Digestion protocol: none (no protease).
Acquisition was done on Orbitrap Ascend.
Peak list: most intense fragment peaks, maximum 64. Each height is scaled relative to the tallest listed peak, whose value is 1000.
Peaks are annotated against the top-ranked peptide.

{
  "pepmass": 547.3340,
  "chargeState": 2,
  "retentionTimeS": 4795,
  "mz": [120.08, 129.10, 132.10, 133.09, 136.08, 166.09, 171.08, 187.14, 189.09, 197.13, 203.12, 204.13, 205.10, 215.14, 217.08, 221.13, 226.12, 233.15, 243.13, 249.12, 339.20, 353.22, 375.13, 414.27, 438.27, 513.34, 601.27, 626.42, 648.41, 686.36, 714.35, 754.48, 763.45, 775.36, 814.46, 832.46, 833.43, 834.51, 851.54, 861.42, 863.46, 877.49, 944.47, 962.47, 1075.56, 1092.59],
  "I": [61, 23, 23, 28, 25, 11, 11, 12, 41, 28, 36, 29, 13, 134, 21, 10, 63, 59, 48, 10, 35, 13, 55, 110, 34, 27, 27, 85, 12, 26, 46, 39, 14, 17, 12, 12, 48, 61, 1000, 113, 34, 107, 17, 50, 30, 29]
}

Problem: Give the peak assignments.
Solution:
204.13  y(2)
414.27  y(4)
513.34  y(5)
626.42  y(6)
754.48  y(7)
851.54  y(8)
243.13  b(2)
129.10  y(1)-H2O
834.51  y(8)-NH3
215.14  a(2)
197.13  internal VP
226.12  internal PQ
339.20  internal IPQ
438.27  internal PQLV
648.41  internal PQLVPI

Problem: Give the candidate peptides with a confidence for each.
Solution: EIPQLVPIGK
Posterior probability: 0.99
Could also be: -
Likely co-fragmented peptide: SENNRIFTL (2+), giving y(1) 132.10, b(2) 217.08, y(2) 233.15, b(5) 601.27, b(6) 714.35, y(6) 763.45, b(7) 861.42, y(7) 877.49, b(8) 962.47